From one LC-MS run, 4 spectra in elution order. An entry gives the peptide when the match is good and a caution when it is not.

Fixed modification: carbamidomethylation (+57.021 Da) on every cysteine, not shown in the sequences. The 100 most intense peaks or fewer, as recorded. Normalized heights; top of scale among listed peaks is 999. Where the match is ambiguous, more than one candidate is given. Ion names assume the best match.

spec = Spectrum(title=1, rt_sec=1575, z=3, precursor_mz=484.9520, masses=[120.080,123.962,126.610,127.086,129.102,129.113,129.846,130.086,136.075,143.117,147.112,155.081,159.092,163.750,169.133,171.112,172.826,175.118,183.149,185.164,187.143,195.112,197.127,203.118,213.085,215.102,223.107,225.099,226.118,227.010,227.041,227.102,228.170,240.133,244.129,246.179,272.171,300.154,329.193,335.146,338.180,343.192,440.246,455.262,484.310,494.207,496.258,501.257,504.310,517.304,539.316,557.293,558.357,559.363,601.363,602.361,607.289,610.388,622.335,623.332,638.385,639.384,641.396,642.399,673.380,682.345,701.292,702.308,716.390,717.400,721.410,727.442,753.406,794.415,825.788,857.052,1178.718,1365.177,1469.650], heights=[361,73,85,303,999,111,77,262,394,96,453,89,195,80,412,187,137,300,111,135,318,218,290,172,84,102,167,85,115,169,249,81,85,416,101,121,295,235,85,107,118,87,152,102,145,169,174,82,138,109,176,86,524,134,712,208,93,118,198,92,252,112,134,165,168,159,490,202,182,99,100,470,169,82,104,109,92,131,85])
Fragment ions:
147.112 → y1 +K
246.179 → y2 +V
504.310 → y4 +SK[Carbamyl]
601.363 → y5 +P
716.390 → y6 +D
197.127 → b2 +VP
539.316 → b5 +VKD
638.385 → b6 +V
129.102 → y1-H2O
130.086 → y1-NH3
228.170 → y2-H2O
169.133 → a2
610.388 → a6
440.246 → int. PVKD
455.262 → int. PSK[Carbamyl]V
639.384 → b6 isotope
Match: VPVKDVVDPSK[Carbamyl]VK - fairly high, 90%
Share of listed intensity explained: 30% | Cleavages seen: 8 of 12 | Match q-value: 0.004 | Protein's organism: Homo sapiens | Residues whose order the peaks leave open: V1-P2, V3-D5, S10-K11

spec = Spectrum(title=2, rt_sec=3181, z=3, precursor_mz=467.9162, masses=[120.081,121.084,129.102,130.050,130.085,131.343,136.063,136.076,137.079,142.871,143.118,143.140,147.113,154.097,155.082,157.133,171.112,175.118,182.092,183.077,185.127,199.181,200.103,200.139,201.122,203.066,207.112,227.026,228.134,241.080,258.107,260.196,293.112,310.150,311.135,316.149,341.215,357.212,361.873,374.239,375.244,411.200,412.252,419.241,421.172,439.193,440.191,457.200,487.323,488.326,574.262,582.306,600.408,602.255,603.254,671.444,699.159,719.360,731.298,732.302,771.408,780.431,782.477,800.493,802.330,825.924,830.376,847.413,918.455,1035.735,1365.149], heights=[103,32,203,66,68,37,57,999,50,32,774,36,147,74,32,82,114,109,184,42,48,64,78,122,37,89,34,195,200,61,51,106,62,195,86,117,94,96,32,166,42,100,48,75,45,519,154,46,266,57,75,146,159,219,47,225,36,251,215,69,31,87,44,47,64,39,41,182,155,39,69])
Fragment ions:
147.113 → y1 +K
260.196 → y2 +I
374.239 → y3 +N
487.323 → y4 +L
600.408 → y5 +L
671.444 → y6 +A
782.477 → y7 +E[Dehydrated]
200.103 → b2 +QA
457.200 → b4 +QE
731.298 → b6 +YE[Dehydrated]
802.330 → b7 +A
129.102 → y1-H2O
130.085 → y1-NH3
357.212 → y3-NH3
182.092 → b2-H2O
183.077 → b2-NH3
310.150 → b3-H2O
311.135 → b3-NH3
439.193 → b4-H2O
602.255 → b5-H2O
157.133 → int. AL-CO
185.127 → int. AL
200.139 → int. LN-CO
228.134 → int. LN
258.107 → int. QE
293.112 → int. EY
341.215 → int. LLN
412.252 → int. ALLN
421.172 → int. QEY
136.076 → imm Y
137.079 → imm Y isotope
375.244 → y3 isotope
488.326 → y4 isotope
603.254 → b5-H2O isotope
732.302 → b6 isotope
Match: QAQEYE[Dehydrated]ALLNIK - medium, 65%; QAQE[Dehydrated]YEALLNIK - very low, 20%
The doubt is over which residue is modified.
Protein's organism: Homo sapiens

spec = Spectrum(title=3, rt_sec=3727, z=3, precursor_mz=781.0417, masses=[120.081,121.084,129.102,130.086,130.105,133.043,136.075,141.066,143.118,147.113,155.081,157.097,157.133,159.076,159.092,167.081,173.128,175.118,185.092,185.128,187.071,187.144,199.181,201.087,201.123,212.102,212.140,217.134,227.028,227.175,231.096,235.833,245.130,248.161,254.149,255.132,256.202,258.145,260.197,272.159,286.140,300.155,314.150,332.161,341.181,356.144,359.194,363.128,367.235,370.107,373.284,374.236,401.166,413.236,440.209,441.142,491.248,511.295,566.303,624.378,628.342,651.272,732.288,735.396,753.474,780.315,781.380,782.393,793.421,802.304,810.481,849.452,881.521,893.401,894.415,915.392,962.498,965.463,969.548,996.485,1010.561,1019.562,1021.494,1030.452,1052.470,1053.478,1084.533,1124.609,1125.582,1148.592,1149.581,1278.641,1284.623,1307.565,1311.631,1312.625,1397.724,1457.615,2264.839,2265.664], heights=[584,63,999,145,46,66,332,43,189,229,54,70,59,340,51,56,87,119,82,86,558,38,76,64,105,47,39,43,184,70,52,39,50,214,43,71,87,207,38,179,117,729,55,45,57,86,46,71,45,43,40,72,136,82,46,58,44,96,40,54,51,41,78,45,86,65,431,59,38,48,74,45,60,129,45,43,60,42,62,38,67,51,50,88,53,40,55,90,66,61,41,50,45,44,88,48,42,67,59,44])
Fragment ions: none made
Match: none found

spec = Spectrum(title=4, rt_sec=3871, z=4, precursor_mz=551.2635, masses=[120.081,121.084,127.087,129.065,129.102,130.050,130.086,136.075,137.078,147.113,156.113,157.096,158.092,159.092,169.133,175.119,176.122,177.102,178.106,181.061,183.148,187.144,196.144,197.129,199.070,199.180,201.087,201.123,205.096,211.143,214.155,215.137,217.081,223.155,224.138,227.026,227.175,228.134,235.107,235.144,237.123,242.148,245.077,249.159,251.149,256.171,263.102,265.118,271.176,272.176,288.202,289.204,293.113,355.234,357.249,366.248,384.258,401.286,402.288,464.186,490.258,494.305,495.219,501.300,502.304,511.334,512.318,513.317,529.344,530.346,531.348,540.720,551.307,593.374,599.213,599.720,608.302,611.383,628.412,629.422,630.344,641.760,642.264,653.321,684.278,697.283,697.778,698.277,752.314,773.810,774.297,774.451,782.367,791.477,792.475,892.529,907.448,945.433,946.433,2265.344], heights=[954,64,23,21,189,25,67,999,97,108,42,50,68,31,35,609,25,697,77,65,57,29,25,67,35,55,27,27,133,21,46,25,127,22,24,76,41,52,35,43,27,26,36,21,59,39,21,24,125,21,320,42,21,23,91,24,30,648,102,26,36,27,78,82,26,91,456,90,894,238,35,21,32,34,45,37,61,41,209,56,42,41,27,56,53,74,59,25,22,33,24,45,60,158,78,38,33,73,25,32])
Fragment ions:
175.119 → y1 +R
288.202 → y2 +L
401.286 → y3 +L
529.344 → y4 +Q
628.412 → y5 +V
791.477 → y6 +Y
892.529 → y7 +T
205.096 → b2 +GF
599.213 → b10++
158.092 → y1-NH3
271.176 → y2-NH3
384.258 → y3-NH3
511.334 → y4-H2O
512.318 → y4-NH3
611.383 → y5-NH3
774.451 → y6-NH3
494.305 → y8-H2O++
697.283 → b12-H2O++
177.102 → a2
187.144 → int. LT-CO
197.129 → int. LT-H2O
199.180 → int. LL-CO
214.155 → int. QL-CO
215.137 → int. LT
227.175 → int. LL
228.134 → int. NL
237.123 → int. TY-CO
242.148 → int. QL
265.118 → int. TY
355.234 → int. QLL
120.081 → imm F
136.075 → imm Y
121.084 → imm F isotope
137.078 → imm Y isotope
176.122 → y1 isotope
178.106 → a2 isotope
289.204 → y2 isotope
402.288 → y3 isotope
513.317 → y4-NH3 isotope
530.346 → y4 isotope
531.348 → y4 2nd isotope
599.720 → b10++ isotope
697.778 → b12-H2O++ isotope
698.277 → b12-H2O++ 2nd isotope
792.475 → y6 isotope
Match: GFFDPNTHENLTYVQLLR, carrying a calcium ion in place of two protons (+37.947 Da) at an undetermined site - fairly high, 90%
Protein's organism: Homo sapiens

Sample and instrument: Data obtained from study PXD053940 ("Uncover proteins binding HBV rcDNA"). Source organism: Homo sapiens. Biotinylated HBV rcDNA on streptavidin magnetic beads incubated 5 min with HepG2-NTCP-K7 extract; washed, proteins eluted in 8 M urea, digested; LC-MS/MS on Orbitrap Exploris 480. Experimental condition: strain: HepG2-NTCP-K7; material: cell extract; time: 5 min; extract: streptavidin bead pull-down, urea elution. Proteins were proteolysed with trypsin. Recorded with HCD fragmentation (instrument: Orbitrap Exploris 480).